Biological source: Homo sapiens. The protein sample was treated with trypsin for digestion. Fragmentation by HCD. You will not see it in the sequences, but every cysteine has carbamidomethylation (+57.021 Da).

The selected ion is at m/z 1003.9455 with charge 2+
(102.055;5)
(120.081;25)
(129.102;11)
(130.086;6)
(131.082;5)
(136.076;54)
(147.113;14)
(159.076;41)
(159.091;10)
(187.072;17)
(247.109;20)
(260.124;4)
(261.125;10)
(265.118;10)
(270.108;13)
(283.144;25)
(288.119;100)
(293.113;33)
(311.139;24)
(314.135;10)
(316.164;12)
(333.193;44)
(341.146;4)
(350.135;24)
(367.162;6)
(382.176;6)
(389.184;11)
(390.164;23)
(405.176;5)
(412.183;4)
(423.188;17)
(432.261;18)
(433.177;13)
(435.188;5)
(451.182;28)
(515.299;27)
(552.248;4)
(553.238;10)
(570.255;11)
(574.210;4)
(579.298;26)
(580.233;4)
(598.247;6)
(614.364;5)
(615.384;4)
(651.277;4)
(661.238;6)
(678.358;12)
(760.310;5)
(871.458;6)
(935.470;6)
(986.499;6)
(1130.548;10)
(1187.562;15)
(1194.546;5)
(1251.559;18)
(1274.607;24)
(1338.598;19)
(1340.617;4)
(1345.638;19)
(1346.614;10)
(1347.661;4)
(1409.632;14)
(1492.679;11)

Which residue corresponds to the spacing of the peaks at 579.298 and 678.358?
It works out to 99.060, which fits valine (V) (residue mass 99.068).

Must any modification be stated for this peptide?
Yes, this peptide has oxidation on M15.

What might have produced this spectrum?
{"TGEYFASGGSDEQVM(+15.99)VWK": "firm, 99%"}

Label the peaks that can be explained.
- 102.055: immonium E
- 120.081: immonium F
- 129.102: y1-H2O
- 130.086: y1-NH3
- 131.082: a2
- 136.076: immonium Y
- 147.113: y1
- 159.076: b2
- 159.091: immonium W
- 187.072: int. GE
- 247.109: int. VM(+15.99)
- 260.124: a3
- 265.118: int. EY-CO
- 270.108: b3-H2O
- 283.144: int. YF-CO
- 288.119: b3
- 293.113: int. EY
- 311.139: int. YF
- 316.164: y2-NH3
- 333.193: y2
- 350.135: int. GEY
- 382.176: int. YFA
- 423.188: a4
- 432.261: y3
- 433.177: b4-H2O
- 451.182: b4
- 515.299: y4-CH4SO
- 570.255: a5
- 579.298: y4
- 580.233: b5-H2O
- 598.247: b5
- 614.364: y5-CH4SO
- 651.277: b6-H2O
- 678.358: y5
- 935.470: y7
- 986.499: y8-CH4SO
- 1130.548: y10-CH4SO
- 1187.562: y11-CH4SO
- 1194.546: y10
- 1251.559: y11
- 1274.607: y12-CH4SO
- 1338.598: y12
- 1345.638: y13-CH4SO
- 1409.632: y13